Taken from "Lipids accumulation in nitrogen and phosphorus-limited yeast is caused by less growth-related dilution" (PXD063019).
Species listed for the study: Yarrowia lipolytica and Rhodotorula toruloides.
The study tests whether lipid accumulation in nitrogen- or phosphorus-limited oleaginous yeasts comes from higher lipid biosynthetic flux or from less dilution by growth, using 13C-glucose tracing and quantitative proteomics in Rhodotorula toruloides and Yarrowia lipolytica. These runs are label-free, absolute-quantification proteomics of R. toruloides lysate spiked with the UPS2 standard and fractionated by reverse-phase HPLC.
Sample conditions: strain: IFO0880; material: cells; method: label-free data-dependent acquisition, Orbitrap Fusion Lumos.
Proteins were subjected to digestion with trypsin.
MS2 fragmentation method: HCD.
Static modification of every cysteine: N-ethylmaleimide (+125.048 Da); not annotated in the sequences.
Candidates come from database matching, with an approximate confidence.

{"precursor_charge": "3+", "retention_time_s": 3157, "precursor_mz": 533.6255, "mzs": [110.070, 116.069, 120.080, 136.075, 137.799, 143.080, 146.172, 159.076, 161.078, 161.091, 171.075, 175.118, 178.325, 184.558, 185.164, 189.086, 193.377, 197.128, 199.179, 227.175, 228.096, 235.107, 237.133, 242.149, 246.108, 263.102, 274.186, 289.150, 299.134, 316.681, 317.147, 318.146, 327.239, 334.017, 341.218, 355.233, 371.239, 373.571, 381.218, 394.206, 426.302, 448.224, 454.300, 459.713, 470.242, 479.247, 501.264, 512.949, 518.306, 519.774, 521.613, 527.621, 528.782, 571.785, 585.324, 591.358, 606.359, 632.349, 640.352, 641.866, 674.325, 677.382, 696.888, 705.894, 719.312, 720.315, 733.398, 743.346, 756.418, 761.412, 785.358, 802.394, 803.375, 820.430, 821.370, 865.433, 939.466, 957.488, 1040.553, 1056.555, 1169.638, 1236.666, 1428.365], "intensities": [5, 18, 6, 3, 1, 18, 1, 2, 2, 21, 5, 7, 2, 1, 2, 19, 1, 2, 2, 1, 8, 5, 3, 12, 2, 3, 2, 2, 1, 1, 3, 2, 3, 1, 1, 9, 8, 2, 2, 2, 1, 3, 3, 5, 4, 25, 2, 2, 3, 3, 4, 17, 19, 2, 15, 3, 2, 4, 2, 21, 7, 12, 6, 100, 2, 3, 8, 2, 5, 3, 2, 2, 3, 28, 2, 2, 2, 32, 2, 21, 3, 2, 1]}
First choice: STGALIVHSTNFPVR 0.99
Chemical formula: C71H115N21O21
Theoretical neutral mass: 1597.8576 Da
Error: -1.9 ppm
Explained intensity: 78%
Bond coverage: 14 of 14
Organism: Rhodotorula toruloides
Order not fixed by the main ion series: none
Labelled peaks: 110.070 = immonium H | 120.080 = immonium F | 159.076 = int(TG) | 161.091 = a2 | 171.075 = b2-18 | 175.118 = y1 | 189.086 = b2 | 197.128 = int(PV) | 199.179 = int(LI-28) | 227.175 = int(LI) | 228.096 = b3-18 | 237.133 = int(VH) | 242.149 = int(GAL) | 246.108 = b3 | 274.186 = y2 | 289.150 = a4 | 299.134 = b4-18 | 316.681 = y5^2 | 317.147 = b4 | 355.233 = int(GALI) | 371.239 = y3 | 381.218 = b8-18^2 | 470.242 = y8-18^2 | 479.247 = y8^2 | 518.306 = y4 | 519.774 = y9-18^2 | 527.621 = prec-18^3 | 528.782 = y9^2 | 585.324 = y10^2 | 632.349 = y5 | 641.866 = y11^2 | 677.382 = y12^2 | 696.888 = y13-18^2 | 705.894 = y13^2 | 733.398 = y6 | 756.418 = y14^2 | 820.430 = y7 | 957.488 = y8 | 1056.555 = y9 | 1169.638 = y10